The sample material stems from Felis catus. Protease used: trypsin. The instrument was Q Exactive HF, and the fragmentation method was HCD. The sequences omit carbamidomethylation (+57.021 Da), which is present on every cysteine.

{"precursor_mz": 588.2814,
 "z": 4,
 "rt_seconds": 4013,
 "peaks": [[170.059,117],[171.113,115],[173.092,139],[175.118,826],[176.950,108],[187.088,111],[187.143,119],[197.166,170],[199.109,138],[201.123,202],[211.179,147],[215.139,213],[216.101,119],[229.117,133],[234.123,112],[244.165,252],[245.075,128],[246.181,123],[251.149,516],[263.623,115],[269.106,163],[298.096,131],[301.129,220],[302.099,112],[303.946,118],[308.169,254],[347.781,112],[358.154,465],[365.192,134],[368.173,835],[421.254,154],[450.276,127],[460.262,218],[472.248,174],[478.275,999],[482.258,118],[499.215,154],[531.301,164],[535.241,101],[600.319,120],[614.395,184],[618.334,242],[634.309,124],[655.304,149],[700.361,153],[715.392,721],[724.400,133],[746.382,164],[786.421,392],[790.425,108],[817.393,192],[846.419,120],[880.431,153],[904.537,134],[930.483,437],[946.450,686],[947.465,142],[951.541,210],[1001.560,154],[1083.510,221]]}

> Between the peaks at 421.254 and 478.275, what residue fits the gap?
The interval measures 57.021 and matches glycine (G), residue mass 57.021.

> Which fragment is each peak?
b5 = 478.275 | y1 = 175.118 | y6 = 715.392 | y8 = 946.450 | b2 = 251.149 | y7 = 786.421 | b3 = 308.169 | y5 = 618.334 | y9 = 1083.510 | int. YH = 301.129 | y3 = 460.262 | y4 = 531.301 | b4 = 421.254 | int. HGLG = 365.192 | int. HC = 298.096 | int. ED = 245.075 | y5-H2O = 600.319 | int. GL = 171.113 | int. DEG = 302.099

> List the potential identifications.
LHGLGPEDEGVYHCAPSAWVR
Chance of being right: 99%

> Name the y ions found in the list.
y1, y3, y4, y5, y6, y7, y8 and y9.

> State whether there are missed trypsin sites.
Missed cleavages: none.

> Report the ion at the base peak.
The signal at m/z 478.275 corresponds to b5, namely the first 5 residues (LHGLG), charge 1+.